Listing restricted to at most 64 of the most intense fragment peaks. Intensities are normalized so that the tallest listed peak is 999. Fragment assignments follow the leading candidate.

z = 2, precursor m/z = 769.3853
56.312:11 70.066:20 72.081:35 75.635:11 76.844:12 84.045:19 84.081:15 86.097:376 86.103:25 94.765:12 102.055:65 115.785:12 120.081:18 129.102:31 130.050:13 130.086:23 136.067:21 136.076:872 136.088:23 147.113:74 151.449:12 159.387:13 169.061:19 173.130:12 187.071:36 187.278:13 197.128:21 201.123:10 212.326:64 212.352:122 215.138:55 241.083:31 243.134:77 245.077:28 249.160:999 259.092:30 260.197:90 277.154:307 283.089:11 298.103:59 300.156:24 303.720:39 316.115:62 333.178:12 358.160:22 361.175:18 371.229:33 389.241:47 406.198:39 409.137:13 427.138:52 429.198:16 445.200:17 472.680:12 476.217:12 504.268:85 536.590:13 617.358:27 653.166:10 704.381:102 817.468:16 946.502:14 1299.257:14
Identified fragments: 147.113 [y1 +K], 260.197 [y2 +L], 389.241 [y3 +E], 504.268 [y4 +D], 617.358 [y5 +I], 704.381 [y6 +S], 817.468 [y7 +I], 946.502 [y8 +E], 277.154 [b2 +YL], 406.198 [b3 +E], 129.102 [y1-H2O], 130.086 [y1-NH3], 371.229 [y3-H2O], 249.160 [a2], 169.061 [int(EG-H2O)], 173.130 [int(IS-CO)], 187.071 [int(EG)], 201.123 [int(IS)], 215.138 [int(LE-CO)], 241.083 [int(EE-H2O)], 243.134 [int(LE)], 245.077 [int(DE)], 259.092 [int(EE)], 298.103 [int(EGE-H2O)], 300.156 [int(LEG)], 316.115 [int(EGE)], 358.160 [int(IDE)], 429.198 [int(LEGE)], 84.045 [imm. E-H2O], 84.081 [imm. K-NH3], 86.097 [imm. L/I], 102.055 [imm. E], 136.076 [imm. Y]
Ranking:
1. YLEGEEISIDELK, 0.99
Modifications: none
Formula: C68H108N14O26
Calculated mass: 1536.7559 Da
Error: +0.1 ppm
Explained intensity: 85%
Bonds covered: 10 of 12
Protein: Elongation factor G (fusA, A0A3F3HA15)
Residues: 239-251
Species: Fructobacillus tropaeoli
Precursor neutral mass: 1536.756 Da
Order taken from the database: Y1-L2, G4-E5

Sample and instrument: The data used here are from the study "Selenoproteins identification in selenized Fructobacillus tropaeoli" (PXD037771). In terms of species, the sample is from Fructobacillus tropaeoli. Sample details: strain: CRL 2034; material: cell-free extract; medium: MRSf; time: 24 h growth; extract: size-exclusion chromatography selenium peak fraction, trypsin digest. The digest was prepared with trypsin. Instrument: Q Exactive HF (fragmentation by HCD).